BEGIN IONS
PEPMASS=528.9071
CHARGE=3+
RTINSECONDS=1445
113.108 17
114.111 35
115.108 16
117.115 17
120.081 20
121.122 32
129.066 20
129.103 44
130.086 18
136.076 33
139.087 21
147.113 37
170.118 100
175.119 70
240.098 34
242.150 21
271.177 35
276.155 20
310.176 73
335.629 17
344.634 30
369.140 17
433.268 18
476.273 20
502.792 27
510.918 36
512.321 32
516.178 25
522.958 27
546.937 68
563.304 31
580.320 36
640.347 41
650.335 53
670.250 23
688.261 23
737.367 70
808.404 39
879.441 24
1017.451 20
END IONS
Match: EQEM[+15.9949]ATAASSSSLEK
Reliability: secure
Molecular formula: C62H105N17O29S; Calculated monoisotopic mass: 1583.6985 Da; Precursor mass error: +0.6 ppm; Intensity explained: 34%; Order taken from the database: E1-T6, S12-L13
Ions assigned: 129.10 y1-18; 130.09 y1-17; 147.11 y1; 240.10 b2-18; 276.16 y2; 369.14 b3-18; 476.27 y4; 516.18 b4-18; 563.30 y5; 650.34 y6; 688.26 b6-18; 737.37 y7; 808.40 y8; 879.44 y9

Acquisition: The sample originates from Homo sapiens. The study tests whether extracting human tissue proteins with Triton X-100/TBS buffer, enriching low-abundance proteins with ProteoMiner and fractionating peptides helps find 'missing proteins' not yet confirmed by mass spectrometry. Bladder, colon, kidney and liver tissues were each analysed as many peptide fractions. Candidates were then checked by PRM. Experimental condition: material: kidney tissue; method: LC-MS/MS, Q Exactive HF. Fragmentation technique: HCD.